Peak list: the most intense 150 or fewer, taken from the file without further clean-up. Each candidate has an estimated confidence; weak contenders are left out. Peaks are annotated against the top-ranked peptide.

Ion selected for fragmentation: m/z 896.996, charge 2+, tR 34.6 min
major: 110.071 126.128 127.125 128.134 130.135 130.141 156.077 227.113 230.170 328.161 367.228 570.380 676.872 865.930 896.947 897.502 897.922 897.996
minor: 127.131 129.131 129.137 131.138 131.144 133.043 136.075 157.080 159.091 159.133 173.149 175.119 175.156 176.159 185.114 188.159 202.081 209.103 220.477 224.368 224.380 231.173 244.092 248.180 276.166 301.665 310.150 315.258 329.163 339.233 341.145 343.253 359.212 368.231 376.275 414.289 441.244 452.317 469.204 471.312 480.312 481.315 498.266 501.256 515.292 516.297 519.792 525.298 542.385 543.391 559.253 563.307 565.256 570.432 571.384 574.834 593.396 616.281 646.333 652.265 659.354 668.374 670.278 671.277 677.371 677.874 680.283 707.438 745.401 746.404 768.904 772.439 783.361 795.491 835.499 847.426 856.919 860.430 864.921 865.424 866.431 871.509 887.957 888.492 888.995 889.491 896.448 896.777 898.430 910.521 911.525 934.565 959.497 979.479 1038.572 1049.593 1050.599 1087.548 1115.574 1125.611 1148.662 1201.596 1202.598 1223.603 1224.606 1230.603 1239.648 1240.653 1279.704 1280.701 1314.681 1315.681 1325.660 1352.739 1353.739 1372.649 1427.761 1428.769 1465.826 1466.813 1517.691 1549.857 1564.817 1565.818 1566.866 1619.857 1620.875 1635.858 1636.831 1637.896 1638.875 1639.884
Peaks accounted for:
mz,ion
156.077,y1 +H
227.113,y2 +A
328.161,y3 +T
441.244,y4 +I
668.374,y6 +NI
1223.603,y11
343.253,b1 +(tmt)-L
414.289,b2 +A
471.312,b3 +G
570.380,b4 +V
795.491,b6 +PQ
910.521,b7 +D
1038.572,b8 +Q
1125.611,b9 +S
1239.648,b10 +N
1352.739,b11 +I
1465.826,b12 +I
1566.866,b13 +T
1637.896,b14 +A
209.103,y2-H2O
310.150,y3-H2O
315.258,a1
542.385,a4
341.145,int(PQD)
469.204,int(PQDQ)
670.278,int(PQDQSN)
110.071,immonium H
230.170,cleaved tag
126.128,reporter
127.125,reporter
127.131,reporter
128.134,reporter
129.131,reporter
129.137,reporter
130.135,reporter
130.141,reporter
131.138,reporter
131.144,reporter
157.080,y1 13C
231.173,cleaved tag 13C
329.163,y3 13C
543.391,a4 13C
571.384,b4 13C
671.277,int(PQDQSN) 13C
911.525,b7 13C
1224.606,y11 13C
1240.653,b10 13C
1353.739,b11 13C
Match: (tmt)-LAGVPQDQSNIITAH, 0.99
Molecular formula: C75[13C]4H130N21[15N]O25
Intensity explained: 37%
From protein: Acetate kinase (ackA, A0A6P1ZHA9)
Precursor neutral mass: 1791.977 Da
Cleavage: one end was not made by the enzyme

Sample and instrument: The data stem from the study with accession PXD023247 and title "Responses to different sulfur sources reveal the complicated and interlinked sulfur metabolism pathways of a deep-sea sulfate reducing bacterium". Origin (species): Oceanidesulfovibrio marinus. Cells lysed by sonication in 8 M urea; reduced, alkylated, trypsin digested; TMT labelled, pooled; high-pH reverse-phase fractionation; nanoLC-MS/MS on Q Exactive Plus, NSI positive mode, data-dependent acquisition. The sample: run type: fraction series; strain: CS1; material: cells. The sample was digested using trypsin. Fragment spectra were generated by HCD and measured on Q Exactive Plus.